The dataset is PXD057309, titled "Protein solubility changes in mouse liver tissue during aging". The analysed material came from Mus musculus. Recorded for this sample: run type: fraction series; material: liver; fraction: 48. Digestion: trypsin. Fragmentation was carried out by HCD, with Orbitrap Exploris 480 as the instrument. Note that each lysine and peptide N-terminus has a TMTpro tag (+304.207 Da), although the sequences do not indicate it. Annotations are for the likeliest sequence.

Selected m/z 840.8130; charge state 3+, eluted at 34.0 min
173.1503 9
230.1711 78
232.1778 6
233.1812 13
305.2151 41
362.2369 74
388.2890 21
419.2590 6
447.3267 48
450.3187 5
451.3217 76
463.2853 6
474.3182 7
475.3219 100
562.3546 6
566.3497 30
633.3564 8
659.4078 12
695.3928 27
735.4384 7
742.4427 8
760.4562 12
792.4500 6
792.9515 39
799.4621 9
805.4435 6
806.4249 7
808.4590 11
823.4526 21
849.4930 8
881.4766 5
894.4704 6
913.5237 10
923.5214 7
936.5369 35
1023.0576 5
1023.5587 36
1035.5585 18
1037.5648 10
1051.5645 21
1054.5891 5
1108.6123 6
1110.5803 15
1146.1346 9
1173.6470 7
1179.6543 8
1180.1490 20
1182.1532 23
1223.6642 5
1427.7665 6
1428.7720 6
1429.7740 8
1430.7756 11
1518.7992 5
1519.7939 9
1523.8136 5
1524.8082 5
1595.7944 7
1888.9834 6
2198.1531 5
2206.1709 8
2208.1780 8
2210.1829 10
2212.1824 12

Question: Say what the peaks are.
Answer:
b_2: 475.3219
y_1: 451.3217
b_1: 362.2369
a_2: 447.3267
whole tag: 305.2151
b_9^2: 792.9515
y_12^2: 1023.5587
y_5: 936.5369
y_2: 566.3497
y_3: 695.3928
y_4: 823.4526
y_6: 1051.5645
b_13^2: 1035.5585
b_4: 659.4078
b_5: 760.4562
b_7: 1037.5648
b_11^2: 913.5237
y_8^2: 799.4621
y_7^2: 742.4427
b_10^2: 849.4930
b_6: 923.5214
y_4-NH3: 806.4249
b_8^2: 735.4384
y_4-H2O: 805.4435

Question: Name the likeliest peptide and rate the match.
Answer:
1) GLPSTYNKDLQEDK | 99%